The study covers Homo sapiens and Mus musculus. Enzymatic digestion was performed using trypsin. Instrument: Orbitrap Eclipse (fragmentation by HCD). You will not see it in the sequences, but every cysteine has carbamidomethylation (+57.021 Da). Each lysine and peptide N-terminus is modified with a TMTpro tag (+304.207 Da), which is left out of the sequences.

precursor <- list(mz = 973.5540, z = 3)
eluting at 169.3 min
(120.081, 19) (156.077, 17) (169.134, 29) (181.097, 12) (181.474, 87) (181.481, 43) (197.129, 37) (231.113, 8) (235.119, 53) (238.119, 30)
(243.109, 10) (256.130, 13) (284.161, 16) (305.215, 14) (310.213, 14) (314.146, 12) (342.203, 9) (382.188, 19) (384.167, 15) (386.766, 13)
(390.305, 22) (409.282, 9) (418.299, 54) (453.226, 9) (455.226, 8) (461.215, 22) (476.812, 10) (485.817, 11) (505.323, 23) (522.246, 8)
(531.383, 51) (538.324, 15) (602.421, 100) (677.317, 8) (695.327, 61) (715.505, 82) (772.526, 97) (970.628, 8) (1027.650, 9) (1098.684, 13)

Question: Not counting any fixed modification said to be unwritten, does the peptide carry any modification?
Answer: No, none to report.

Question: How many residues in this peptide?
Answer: 25 residues long.

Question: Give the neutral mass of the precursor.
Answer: It comes to 2917.640 Da, via (m/z − 1.00728) × 3.

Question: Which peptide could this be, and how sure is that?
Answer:
* IIALGPTGAQFLSPVIVEIPHFASH (prob. 99%)

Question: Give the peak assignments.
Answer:
  602.421 b3
  772.526 b5
  715.505 b4
  695.327 y6
  418.299 b1
  235.119 internal-PH
  531.383 b2
  197.129 internal-PV
  238.119 internal-GPT-H2O
  169.134 internal-PV-CO
  461.215 y4
  390.305 a1
  120.081 Imm-F
  382.188 internal-PHF
  156.077 y1
  284.161 internal-SPV
  538.324 internal-PVIVE
  310.213 internal-PVI
  305.215 cleaved tag
  1098.684 b9
  256.130 internal-GPT
  314.146 y3
  243.109 y2
  453.226 internal-PHFA
  1027.650 b8
  342.203 internal-IVE
  409.282 internal-PVIV
  970.628 b7
  677.317 y6-H2O
  455.226 internal-PTGAQ
  231.113 y4++